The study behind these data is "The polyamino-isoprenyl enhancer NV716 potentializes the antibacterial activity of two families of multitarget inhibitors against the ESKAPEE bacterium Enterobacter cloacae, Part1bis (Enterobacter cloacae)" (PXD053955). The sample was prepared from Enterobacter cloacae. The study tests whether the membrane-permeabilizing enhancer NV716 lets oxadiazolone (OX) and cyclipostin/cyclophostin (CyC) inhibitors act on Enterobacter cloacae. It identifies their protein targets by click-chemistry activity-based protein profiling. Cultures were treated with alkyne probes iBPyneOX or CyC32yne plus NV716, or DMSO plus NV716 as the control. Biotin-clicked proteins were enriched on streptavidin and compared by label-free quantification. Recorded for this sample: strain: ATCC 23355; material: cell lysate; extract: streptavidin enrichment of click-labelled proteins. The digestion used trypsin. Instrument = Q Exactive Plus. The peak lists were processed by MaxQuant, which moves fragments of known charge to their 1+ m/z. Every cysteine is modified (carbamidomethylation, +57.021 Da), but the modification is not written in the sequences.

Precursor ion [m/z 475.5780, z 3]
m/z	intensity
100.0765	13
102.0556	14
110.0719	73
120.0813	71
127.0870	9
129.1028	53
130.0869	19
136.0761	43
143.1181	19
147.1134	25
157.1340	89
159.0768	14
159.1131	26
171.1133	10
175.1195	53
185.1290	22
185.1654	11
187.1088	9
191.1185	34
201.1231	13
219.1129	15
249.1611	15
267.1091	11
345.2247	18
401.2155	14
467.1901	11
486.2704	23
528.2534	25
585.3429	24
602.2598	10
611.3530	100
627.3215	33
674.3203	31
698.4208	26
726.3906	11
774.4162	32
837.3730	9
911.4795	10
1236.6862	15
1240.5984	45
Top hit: AIAEEHYPLPER (prob. 99%)
Modified residues: none
Molecular formula: C64H97N17O20
Mass error: +1.8 ppm
Matched intensity: 47%
Bond coverage: 6 of 11
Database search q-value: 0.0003
Peaks accounted for:
175.12 → y(1) +R
401.22 → y(3) +PE
611.35 → y(5) +PL
774.42 → y(6) +Y
911.48 → y(7) +H
1240.60 → y(10) +AEE
185.13 → b(2) +AI
157.13 → a(2)
267.11 → int(EH)
467.19 → int(AEEH)
102.06 → imm E
110.07 → imm H
136.08 → imm Y